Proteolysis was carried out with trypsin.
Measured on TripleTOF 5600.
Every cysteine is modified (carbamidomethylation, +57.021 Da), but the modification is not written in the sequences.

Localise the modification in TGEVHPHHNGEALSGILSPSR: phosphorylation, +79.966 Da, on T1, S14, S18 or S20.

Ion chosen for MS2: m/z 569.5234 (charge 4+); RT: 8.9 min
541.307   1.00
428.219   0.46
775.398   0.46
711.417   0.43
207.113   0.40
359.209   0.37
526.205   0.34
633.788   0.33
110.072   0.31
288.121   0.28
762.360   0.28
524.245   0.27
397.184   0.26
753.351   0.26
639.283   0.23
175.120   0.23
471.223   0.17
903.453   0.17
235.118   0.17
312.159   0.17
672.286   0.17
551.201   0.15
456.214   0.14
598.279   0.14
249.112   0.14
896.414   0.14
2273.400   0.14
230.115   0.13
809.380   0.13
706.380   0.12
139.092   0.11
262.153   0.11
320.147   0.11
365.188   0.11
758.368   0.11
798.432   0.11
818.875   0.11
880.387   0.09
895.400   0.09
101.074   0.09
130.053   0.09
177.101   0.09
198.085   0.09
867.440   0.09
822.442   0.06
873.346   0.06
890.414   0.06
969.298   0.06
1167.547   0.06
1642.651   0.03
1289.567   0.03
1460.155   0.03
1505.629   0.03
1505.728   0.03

The modification lies on S18, hence TGEVHPHHNGEALSGILS[Phospho]PSR. The signal assigned to y2 at 262.153 and y3 at 359.209 is compatible with S18 and not with S20. The fragment evidence, y4 at 526.205, y5 at 639.283 and b15²⁺ at 762.360, agrees with S18 but not with S14. Checked against b3 at 288.121, y4 at 526.205 and b12²⁺ at 633.788: S18 fits, no fit for T1.

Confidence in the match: 0.99
Assignments: 541.307 = y5-H3PO4, 428.219 = y4-H3PO4, 711.417 = y7-H3PO4, 359.209 = y3, 526.205 = y4, 633.788 = b12²⁺, 110.072 = Imm-H, 288.121 = b3, 762.360 = b15²⁺, 524.245 = b5, 753.351 = b15-H2O²⁺, 639.283 = y5, 175.120 = y1, 672.286 = internal PHHNGE, 598.279 = b11²⁺, 896.414 = y8, 809.380 = y7, 262.153 = y2, 320.147 = y5²⁺, 758.368 = b7, 798.432 = y8-H3PO4, 818.875 = y15-H2O²⁺, 895.400 = b8